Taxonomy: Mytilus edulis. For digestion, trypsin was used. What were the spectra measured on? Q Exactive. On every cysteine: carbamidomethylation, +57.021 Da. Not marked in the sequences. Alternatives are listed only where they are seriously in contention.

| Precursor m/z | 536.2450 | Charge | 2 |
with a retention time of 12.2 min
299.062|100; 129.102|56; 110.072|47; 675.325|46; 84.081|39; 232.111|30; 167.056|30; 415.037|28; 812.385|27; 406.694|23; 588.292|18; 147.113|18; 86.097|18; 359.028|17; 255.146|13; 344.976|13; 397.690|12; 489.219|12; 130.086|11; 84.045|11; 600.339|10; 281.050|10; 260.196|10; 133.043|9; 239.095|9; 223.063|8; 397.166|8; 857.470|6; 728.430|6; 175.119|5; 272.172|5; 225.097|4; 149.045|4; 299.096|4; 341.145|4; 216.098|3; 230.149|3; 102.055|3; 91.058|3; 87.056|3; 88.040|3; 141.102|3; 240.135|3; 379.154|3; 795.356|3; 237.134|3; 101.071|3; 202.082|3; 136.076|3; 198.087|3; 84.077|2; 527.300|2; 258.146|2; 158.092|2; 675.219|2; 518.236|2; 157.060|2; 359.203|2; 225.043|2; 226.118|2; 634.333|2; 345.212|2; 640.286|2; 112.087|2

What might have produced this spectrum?
CVHSVGCPR
Reliability: 99%

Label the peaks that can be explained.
[(110.072, "imm(H)"), (112.087, "imm(R-NH3)"), (133.043, "a1"), (158.092, "y1-NH3"), (175.119, "y1"), (232.111, "a2"), (255.146, "y2-NH3"), (272.172, "y2"), (379.154, "b3-H2O"), (397.166, "b3"), (397.690, "y7-H2O²⁺"), (406.694, "y7²⁺"), (489.219, "y4"), (588.292, "y5"), (640.286, "b6"), (675.325, "y6"), (795.356, "y7-NH3"), (812.385, "y7")]

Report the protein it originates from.
phosphoenolpyruvate carboxykinase (GTP) (MEDL_62354, A0A8S3UX75), residues 257 to 265.